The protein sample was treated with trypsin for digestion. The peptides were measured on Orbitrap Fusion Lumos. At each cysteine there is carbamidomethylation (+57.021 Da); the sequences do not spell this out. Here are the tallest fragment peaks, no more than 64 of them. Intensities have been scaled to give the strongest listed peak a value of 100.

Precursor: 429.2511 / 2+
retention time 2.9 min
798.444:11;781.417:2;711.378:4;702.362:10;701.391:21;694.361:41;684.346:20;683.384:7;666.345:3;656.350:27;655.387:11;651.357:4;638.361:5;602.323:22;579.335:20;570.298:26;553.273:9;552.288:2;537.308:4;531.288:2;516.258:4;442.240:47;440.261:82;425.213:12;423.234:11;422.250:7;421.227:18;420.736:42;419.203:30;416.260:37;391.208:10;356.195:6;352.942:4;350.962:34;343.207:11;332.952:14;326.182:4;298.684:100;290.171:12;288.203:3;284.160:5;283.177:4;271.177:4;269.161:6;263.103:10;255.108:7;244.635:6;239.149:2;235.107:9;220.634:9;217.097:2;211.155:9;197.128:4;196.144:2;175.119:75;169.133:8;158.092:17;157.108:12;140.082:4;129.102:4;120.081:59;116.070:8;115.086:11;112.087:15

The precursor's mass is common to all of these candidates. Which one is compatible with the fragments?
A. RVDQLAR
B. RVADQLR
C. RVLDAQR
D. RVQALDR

B, peptide RVADQLR. Ion types: b and y; matched: 4 for A, 9 for B, 4 for C and 4 for D.

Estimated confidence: almost certain, 99%
Marked peaks: [(175.119, "y1 +R"), (288.203, "y2 +L"), (416.260, "y3 +Q"), (531.288, "y4 +D"), (602.323, "y5 +A"), (701.391, "y6 +V"), (442.240, "b4"), (570.298, "b5 +Q"), (683.384, "b6 +L"), (157.108, "y1-H2O"), (158.092, "y1-NH3"), (271.177, "y2-NH3"), (239.149, "b2-NH3"), (425.213, "b4-NH3"), (552.288, "b5-H2O"), (553.273, "b5-NH3"), (655.387, "a6"), (420.736, "parent-NH3++"), (112.087, "immonium R-NH3")]